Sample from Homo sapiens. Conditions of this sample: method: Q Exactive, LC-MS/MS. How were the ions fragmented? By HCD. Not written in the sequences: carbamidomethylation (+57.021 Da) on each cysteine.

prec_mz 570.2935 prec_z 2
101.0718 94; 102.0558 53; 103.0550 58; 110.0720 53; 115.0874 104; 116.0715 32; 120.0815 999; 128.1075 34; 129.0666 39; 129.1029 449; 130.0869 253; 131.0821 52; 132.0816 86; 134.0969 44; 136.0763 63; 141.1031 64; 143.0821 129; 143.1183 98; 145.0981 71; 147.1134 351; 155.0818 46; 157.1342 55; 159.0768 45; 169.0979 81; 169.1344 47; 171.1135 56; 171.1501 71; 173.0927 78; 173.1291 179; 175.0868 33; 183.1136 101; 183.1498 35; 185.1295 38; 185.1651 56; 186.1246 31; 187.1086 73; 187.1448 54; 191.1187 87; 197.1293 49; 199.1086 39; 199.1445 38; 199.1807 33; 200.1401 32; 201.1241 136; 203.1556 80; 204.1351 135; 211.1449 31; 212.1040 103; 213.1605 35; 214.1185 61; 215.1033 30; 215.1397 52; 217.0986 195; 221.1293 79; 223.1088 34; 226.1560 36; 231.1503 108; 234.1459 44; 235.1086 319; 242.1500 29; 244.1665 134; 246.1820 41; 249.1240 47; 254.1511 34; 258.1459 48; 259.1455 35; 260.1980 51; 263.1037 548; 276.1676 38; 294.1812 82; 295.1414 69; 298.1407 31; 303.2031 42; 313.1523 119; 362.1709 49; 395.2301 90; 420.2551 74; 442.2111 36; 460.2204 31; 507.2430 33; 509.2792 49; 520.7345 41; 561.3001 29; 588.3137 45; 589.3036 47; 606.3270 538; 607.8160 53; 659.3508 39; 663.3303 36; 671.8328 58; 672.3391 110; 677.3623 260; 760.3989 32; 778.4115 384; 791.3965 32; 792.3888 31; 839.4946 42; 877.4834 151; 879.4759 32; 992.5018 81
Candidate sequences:
1. FDVTAPNTFK | 99%
Chemical formula: C53H78N12O16
Monoisotopic mass: 1138.5659 Da
Cleavages seen: 9 of 9
Source protein: Ras-related protein Rab-7a (RAB7A, P51149)
Position in protein: 88-97
Protein's organism: Homo sapiens
Measured neutral mass: 1138.572 Da
Order not shown by the fragments: none
Interpreted peaks: 120.0815 (Imm-F), 129.1029 (y1-H2O), 130.0869 (y1-NH3), 141.1031 (internal-AP-CO), 145.0981 (internal-TA-CO), 147.1134 (y1), 155.0818 (internal-TA-H2O), 169.0979 (internal-AP), 173.0927 (internal-TA), 173.1291 (internal-VT-CO), 183.1136 (internal-VT-H2O), 187.1086 (internal-DV-CO), 201.1241 (internal-VT), 212.1040 (internal-PN), 215.1033 (internal-DV), 221.1293 (internal-TF-CO), 235.1086 (a2), 249.1240 (internal-TF), 263.1037 (b2), 294.1812 (y2), 295.1414 (internal-PNT-H2O), 313.1523 (internal-PNT), 362.1709 (b3), 395.2301 (y3), 460.2204 (internal-PNTF), 509.2792 (y4), 588.3137 (y5-H2O), 589.3036 (y5-NH3), 606.3270 (y5), 659.3508 (y6-H2O), 677.3623 (y6), 760.3989 (y7-H2O), 778.4115 (y7), 877.4834 (y8), 992.5018 (y9)